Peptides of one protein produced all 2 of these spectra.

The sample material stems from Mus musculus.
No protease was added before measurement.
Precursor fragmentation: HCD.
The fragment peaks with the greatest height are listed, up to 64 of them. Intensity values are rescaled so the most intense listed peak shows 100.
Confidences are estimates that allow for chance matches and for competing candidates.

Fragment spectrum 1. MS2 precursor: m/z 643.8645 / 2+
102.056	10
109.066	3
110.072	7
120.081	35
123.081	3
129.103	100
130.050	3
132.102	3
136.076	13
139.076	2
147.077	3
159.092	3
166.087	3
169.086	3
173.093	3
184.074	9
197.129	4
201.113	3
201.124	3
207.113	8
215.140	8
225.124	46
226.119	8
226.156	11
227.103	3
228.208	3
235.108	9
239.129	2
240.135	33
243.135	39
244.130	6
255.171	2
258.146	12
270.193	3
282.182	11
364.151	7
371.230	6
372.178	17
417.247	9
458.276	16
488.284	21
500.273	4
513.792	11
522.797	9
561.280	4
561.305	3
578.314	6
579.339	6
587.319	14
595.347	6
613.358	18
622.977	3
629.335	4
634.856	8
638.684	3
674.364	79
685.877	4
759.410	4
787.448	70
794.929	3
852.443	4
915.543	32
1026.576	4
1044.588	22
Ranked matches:
  [Acetyl]-SIEKIWAREI (0.99)
Explained peaks: 674.364 y5 | 787.448 y6 | 225.124 b2-H2O | 243.135 b2 | 240.135 EK-H2O internal | 915.543 y7 | 1044.588 y8 | 488.284 y4 | 613.358 b5 | 372.178 b3 | 458.276 y7²⁺ | 258.146 EK internal | 513.792 b8²⁺ | 102.056 a1 | 522.797 y8²⁺ | 417.247 y3 | 634.856 precursor-H2O²⁺ | 215.140 a2 | 579.339 y9²⁺ | 595.347 b5-H2O | 371.230 IEK internal | 578.314 b9²⁺ | 500.273 b4 | 1026.576 b8 | 159.092 W immonium | 130.050 b1 | 132.102 y1

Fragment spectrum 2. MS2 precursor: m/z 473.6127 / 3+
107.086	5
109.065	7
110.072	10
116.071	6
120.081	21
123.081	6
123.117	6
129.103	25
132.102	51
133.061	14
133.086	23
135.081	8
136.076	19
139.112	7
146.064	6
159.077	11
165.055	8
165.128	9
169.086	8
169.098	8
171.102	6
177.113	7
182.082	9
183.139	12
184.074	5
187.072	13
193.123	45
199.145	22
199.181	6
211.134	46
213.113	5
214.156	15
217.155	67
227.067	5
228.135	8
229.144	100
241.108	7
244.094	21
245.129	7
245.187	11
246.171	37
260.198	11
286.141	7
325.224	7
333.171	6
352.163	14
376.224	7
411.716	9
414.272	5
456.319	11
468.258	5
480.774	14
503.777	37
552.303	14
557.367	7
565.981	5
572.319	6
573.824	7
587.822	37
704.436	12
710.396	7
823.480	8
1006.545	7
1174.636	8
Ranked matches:
  VDHINSRIAPALI (0.99)
Explained peaks: 132.102 y1 | 503.777 b9²⁺ | 587.822 b11²⁺ | 552.303 b10²⁺ | 352.163 b3 | 245.187 y2 | 110.072 H immonium | 411.716 b7²⁺ | 1174.636 b11 | 1006.545 b9 | 468.258 b8²⁺

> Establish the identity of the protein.
Gamma-enolase (Eno2, P17183).

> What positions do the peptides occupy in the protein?
SIEKIWAREI (2-11), VDHINSRIAPALI (66-78).

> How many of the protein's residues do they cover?
23 of its 434 residues (5%).